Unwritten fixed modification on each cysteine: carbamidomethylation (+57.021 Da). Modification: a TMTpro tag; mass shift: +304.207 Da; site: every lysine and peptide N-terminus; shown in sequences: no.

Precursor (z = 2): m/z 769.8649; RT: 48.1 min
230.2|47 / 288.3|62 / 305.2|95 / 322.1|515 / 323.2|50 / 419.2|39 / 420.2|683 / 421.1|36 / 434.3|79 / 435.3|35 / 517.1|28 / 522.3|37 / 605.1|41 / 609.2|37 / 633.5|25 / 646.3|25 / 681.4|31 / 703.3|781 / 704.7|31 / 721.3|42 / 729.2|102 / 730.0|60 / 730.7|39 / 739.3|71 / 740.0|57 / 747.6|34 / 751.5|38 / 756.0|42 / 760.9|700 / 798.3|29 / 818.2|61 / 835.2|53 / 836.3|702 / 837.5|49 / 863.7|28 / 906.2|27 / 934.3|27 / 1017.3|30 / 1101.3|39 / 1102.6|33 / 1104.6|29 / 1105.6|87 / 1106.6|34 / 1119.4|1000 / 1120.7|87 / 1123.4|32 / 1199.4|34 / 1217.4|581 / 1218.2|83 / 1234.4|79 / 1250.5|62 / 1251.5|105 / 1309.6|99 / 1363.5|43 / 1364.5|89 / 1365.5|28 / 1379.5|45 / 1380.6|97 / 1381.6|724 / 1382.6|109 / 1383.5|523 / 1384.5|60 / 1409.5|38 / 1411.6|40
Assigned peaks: [(322.1, "y(2)"), (703.3, "y(5)"), (1119.4, "y(9)"), (420.2, "b(1)"), (721.3, "b(4)"), (836.3, "b(5)"), (1217.4, "b(8)"), (1364.5, "b(9)"), (305.2, "y(2)-NH3"), (1101.3, "y(9)-H2O"), (1199.4, "b(8)-H2O"), (760.9, "prec-H2O(2+)"), (421.1, "b(1) 13C"), (1365.5, "b(9) 13C")]
Peptide: N(deam)GLMDHEDFR, probability 98%
PTMs: deamidation on N1
Chemical formula: C59[13C]7H100N16[15N]2O22S
Precursor error: -0.2 ppm
Matched intensity: 59%
Protein: Alpha-actinin-2 (ACTN2, P35609)
Protein positions: 770-779
Organism: Homo sapiens

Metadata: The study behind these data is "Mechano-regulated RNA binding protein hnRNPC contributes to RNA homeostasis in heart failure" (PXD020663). Species of origin: Homo sapiens. Proteins were digested with trypsin. Fragmentation was carried out by CID, with Orbitrap Fusion Lumos as the instrument. The fragment scans are low resolution (about ±0.5 m/z).